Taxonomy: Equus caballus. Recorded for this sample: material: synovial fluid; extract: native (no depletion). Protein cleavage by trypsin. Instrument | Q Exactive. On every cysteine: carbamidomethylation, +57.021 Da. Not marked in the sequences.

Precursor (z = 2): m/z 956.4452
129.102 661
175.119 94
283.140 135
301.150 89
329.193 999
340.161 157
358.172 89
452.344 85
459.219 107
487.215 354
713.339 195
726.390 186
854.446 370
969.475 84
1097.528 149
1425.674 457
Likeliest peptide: GDKGEP[Oxidation]GSAGADGAPGKDGPR
Est. probability: 35%
Could also be: anything else 65%
Peaks accounted for:
y(1): 175.119
y(3): 329.193
y(7): 726.390
y(9): 854.446
y(10): 969.475
y(12): 1097.528
y(16): 1425.674
y(16)(2+): 713.339
b(3): 301.150
b(4): 358.172
b(5): 487.215
b(3)-H2O: 283.140
b(4)-H2O: 340.161
a(5): 459.219